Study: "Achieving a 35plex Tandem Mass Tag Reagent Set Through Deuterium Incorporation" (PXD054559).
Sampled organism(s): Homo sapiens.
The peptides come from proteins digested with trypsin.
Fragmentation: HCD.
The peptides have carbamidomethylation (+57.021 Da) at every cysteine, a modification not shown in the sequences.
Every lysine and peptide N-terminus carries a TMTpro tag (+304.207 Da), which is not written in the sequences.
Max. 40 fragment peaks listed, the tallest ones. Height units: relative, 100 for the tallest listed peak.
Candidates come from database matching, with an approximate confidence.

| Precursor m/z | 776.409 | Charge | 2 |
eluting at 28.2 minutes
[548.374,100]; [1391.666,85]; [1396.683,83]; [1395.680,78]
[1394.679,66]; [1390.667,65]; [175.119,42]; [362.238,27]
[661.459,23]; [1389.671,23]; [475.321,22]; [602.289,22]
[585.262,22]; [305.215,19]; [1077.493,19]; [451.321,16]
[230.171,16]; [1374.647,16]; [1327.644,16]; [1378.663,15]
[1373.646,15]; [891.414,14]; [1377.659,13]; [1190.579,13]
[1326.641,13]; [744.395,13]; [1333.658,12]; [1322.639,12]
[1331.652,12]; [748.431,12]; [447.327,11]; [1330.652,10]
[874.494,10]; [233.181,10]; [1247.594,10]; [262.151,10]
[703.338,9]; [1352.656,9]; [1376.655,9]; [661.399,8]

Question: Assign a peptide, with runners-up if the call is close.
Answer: GIWSTTPSNER
How sure: firm

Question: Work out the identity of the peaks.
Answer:
  175.12 y1
  362.24 b1
  475.32 b2
  602.29 y5
  585.26 y5-NH3
  305.22 intact tag
  1077.49 y9
  891.41 y8
  1190.58 y10
  748.43 b4
  447.33 a2
  703.34 y6
  661.40 b3

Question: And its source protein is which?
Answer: 3'-5' RNA helicase YTHDC2 (YTHDC2, Q9H6S0), residues 1308 to 1318.

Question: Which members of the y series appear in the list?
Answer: y1, y5, y6, y8, y9 and y10.

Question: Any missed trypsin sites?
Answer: None.

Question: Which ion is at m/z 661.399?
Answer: That peak, m/z 661.399, is b3: the first 3 residues (GIW), charge 1+.